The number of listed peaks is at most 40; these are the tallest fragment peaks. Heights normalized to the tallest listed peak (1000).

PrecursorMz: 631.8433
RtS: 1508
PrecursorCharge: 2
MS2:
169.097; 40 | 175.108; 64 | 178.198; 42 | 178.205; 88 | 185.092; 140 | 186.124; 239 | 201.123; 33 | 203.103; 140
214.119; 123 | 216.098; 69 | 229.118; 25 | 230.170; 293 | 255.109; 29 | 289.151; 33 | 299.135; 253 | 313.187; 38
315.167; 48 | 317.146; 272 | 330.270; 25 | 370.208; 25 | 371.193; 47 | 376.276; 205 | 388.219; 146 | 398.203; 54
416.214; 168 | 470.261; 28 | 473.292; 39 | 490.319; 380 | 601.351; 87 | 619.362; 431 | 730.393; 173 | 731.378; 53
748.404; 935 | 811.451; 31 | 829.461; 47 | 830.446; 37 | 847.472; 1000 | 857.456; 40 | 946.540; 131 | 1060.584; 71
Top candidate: TTNVVEENK[+229.1629]
How sure: 99%
Modifications: a TMT 6/10/11-plex tag on K9 | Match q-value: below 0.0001 | From protein: High mobility group nucleosome-binding domain-containing protein 5 (Hmgn5, Q9JL35) | Location: 45-53 | Species: Mus musculus | Residues whose order the peaks leave open: none
Identified fragments: 175.11 (a2), 185.09 (b2-H2O), 186.12 (NV-CO internal), 201.12 (VE-CO internal), 203.10 (b2), 214.12 (NV internal), 216.10 (TN internal), 229.12 (VE internal), 230.17 (whole tag), 289.15 (a3), 299.14 (b3-H2O), 313.19 (NVV internal), 315.17 (TNV internal), 317.15 (b3), 376.28 (y1), 388.22 (a4), 398.20 (b4-H2O), 416.21 (b4), 473.29 (y2-NH3), 490.32 (y2), 601.35 (y3-H2O), 619.36 (y3), 730.39 (y4-H2O), 731.38 (y4-NH3), 748.40 (y4), 829.46 (y5-H2O), 830.45 (y5-NH3), 847.47 (y5), 946.54 (y6), 1060.58 (y7)

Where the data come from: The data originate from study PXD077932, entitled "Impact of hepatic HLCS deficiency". Source organism: Mus musculus. The proteins underwent trypsin digestion. Instrument = Orbitrap Fusion Lumos; fragmentation = HCD.